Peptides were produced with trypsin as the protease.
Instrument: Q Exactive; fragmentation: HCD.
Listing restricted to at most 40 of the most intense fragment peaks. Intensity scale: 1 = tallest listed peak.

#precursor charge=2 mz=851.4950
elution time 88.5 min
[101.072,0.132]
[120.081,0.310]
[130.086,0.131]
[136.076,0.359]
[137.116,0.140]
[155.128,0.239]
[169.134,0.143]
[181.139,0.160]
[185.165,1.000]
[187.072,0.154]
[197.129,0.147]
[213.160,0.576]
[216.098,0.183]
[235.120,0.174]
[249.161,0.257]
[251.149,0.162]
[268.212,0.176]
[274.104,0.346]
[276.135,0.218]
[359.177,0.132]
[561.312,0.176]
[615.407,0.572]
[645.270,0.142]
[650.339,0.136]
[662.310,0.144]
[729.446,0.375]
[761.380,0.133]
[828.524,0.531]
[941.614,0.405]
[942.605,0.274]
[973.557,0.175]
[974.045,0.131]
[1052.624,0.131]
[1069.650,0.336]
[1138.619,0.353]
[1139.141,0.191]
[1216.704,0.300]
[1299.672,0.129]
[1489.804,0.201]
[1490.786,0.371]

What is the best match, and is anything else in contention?
VLSGEFQIVNPHLLK[+8.0142]
Match confidence: high, 99%
Alternative assignments: none

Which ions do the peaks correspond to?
[(101.072, "imm. Q"), (120.081, "imm. F"), (137.116, "y1-H2O"), (155.128, "y1"), (185.165, "a2"), (187.072, "GE internal"), (213.160, "b2"), (235.120, "PH internal"), (251.149, "HL internal"), (268.212, "y2"), (274.104, "SGE internal"), (276.135, "FQ internal"), (615.407, "y5"), (729.446, "y6"), (761.380, "b7"), (828.524, "y7"), (941.614, "y8"), (1052.624, "y9-NH3"), (1069.650, "y9"), (1489.804, "y13")]